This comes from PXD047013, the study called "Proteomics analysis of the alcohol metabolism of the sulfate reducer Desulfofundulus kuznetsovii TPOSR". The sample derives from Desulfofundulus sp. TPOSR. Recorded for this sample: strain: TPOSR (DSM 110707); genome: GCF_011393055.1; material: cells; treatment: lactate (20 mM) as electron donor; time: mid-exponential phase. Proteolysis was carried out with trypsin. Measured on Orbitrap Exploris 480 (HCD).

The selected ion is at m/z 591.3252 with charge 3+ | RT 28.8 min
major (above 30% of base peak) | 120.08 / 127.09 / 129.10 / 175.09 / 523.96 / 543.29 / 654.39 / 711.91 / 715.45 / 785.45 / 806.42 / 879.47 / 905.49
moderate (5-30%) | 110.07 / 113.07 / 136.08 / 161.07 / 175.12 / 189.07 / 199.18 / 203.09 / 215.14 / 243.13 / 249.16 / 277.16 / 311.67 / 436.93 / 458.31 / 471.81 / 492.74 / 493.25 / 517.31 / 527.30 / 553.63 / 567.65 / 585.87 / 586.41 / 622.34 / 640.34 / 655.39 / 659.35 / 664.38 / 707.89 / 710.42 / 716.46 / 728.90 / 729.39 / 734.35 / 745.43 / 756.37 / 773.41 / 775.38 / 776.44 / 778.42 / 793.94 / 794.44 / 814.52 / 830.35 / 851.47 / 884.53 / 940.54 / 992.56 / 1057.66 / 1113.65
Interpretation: AMFDHLDKVEKGLRI [99%]
Modifications: none; Elemental formula: C79H130N22O22S; Calculated monoisotopic mass: 1770.9451 Da; Precursor error: +4.9 ppm; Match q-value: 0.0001; Residues the ladder does not order: L6-D7, G12-I15
Peak annotations: {"immonium H": 110.07, "immonium F": 120.08, "a2": 175.09, "b2": 203.09, "y4": 458.31, "y8^2": 471.81, "y13^3": 523.96, "y14^3": 567.65, "y10^2": 585.87, "y5": 586.41, "y11^2": 654.39, "y12^2": 711.91, "y6": 715.45, "y13-H2O^2": 776.44, "y13^2": 785.45, "y7": 814.52, "b7": 830.35}